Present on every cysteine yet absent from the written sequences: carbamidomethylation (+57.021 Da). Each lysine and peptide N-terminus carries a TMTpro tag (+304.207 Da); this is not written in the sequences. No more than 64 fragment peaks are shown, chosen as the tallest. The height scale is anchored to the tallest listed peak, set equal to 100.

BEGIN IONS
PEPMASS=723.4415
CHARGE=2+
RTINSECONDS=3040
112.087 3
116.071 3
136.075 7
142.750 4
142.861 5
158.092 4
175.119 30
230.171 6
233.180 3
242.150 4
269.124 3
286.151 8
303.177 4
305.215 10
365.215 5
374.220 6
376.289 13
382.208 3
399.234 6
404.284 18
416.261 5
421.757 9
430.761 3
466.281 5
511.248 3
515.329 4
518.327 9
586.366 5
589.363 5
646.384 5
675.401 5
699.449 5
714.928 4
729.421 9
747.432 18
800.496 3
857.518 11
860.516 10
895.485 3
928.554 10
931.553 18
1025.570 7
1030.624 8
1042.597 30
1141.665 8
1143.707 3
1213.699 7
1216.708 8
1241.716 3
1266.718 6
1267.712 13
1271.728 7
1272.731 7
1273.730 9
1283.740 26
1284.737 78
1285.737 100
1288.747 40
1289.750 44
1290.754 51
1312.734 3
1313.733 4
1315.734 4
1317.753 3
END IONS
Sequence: VNAGTLAVLQR (99%)
Modified residues: only the fixed ones
Molecular formula: C57[13C]7H113N17[15N]2O18
Theoretical neutral mass: 1444.8687 Da
Mass error: -0.1 ppm
Backbone bonds with an ion: 10 of 10
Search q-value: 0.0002
Protein: von Willebrand factor A domain-containing protein 8 (VWA8, A3KMH1)
Organism: Homo sapiens
Measured neutral mass: 1444.868 Da
Peak identities:
175.119 y1
1042.597 y10
931.553 b7
404.284 b1
747.432 b5
376.289 a1
857.518 y8
305.215 whole tag
928.554 y9
860.516 b6
518.327 b2
729.421 b5-H2O
1030.624 b8
286.151 y2-NH3
1025.570 y10-NH3
399.234 y3-NH3
416.261 y3
589.363 b3
646.384 b4
586.366 y5
699.449 y6
714.928 prec-NH3^2+
515.329 y4
303.177 y2
158.092 y1-NH3
112.087 imm. R-NH3
1143.707 b9
800.496 y7

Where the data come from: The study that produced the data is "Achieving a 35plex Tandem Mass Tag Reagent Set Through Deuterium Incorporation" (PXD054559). The sample was obtained from Homo sapiens. Experimental condition: material: cells. Digestion of the proteins employed trypsin. Fragmentation = HCD.